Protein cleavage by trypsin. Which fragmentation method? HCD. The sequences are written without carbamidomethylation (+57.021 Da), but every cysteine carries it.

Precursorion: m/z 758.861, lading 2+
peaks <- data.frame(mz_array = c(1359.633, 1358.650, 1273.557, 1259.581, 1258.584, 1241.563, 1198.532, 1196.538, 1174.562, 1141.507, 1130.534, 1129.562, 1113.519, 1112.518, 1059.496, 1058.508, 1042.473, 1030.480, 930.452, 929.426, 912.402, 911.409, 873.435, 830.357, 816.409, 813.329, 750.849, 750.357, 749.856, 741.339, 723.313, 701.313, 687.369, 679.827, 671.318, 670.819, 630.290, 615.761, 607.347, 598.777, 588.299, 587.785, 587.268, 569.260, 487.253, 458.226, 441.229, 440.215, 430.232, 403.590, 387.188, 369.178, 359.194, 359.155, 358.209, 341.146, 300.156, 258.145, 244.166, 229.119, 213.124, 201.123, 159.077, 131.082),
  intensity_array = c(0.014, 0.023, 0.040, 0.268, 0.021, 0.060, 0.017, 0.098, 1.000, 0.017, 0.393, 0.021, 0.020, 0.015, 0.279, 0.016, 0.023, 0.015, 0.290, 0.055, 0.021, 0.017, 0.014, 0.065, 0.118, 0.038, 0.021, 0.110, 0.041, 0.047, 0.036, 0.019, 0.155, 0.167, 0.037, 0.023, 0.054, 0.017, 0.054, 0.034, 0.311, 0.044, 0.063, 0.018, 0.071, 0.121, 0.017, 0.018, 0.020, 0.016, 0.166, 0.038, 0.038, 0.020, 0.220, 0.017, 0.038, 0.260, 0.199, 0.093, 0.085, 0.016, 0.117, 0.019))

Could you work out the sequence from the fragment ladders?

Since the precursor at m/z 758.861 has charge 2+, its neutral mass is 1515.707 Da.

We read the y series from the C-terminus, starting from water plus a proton (19.018):
y2 244.166: +225.148 = a gap, perhaps K + P
y3 358.209: +114.043 = N
y4 487.253: +129.044 = E
y5 588.299: +101.046 = T
y6 687.369: +99.070 = V
y7 816.409: +129.040 = E
y8 930.452: +114.043 = N
y9 1059.496: +129.044 = tentatively E
y10 1130.534: +71.038 = A
y11 1259.581: +129.047 = E
y12 1358.650: +99.069 = V
Gap between the last y ion and the whole peptide (MH+): 158.06 = a gap, perhaps A + S, or G + T

b ions in order from the N-terminus, measured from a proton (1.007):
b2 159.077: +158.070 = a gap, perhaps A + S, or G + T
b3 258.145: +99.068 = V
b4 387.188: +129.043 = E
b5 458.226: +71.038 = A
b6 587.268: +129.042 = tentatively E
b7 701.313: +114.045 = N
b8 830.357: +129.044 = E
b9 929.426: +99.069 = V
b10 1030.480: +101.054 = T
b12 1273.557: +243.077 = a gap, perhaps D + Q, or E + N
What is left from the last b ion to MH+ less water: 225.15 = a gap, perhaps K + P

These steps get as far as {158.070}VEA{129.042}NEVTEN{225.148}, leaving the gaps open.

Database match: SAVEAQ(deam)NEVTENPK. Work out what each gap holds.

SA weighs 158.069, for the gap of 158.070.
Q(deam) weighs 129.043, for the gap of 129.042.
PK weighs 225.148, for the gap of 225.148.
Peptide mass: 1515.705 Da (calculated).

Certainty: firm
Labelled peaks: 244.166 y2, 358.209 y3, 487.253 y4, 588.299 y5, 687.369 y6, 816.409 y7, 930.452 y8, 1059.496 y9, 1130.534 y10, 1259.581 y11, 630.290 y11(2+), 1358.650 y12, 679.827 y12(2+), 159.077 b2, 258.145 b3, 387.188 b4, 458.226 b5, 587.268 b6, 701.313 b7, 830.357 b8, 929.426 b9, 1030.480 b10, 1273.557 b12, 1042.473 y9-NH3, 1112.518 y10-H2O, 1113.519 y10-NH3, 1241.563 y11-H2O, 670.819 y12-H2O(2+), 671.318 y12-NH3(2+), 369.178 b4-H2O, 440.215 b5-H2O, 569.260 b6-H2O, 813.329 b8-NH3, 911.409 b9-H2O, 912.402 b9-NH3, 1141.507 b11-H2O, 131.082 a2, 359.194 a4, 430.232 a5, 749.856 p-H2O(2+), 201.123 internal VT, 229.119 internal VE, 300.156 internal AVE, 341.146 internal ENP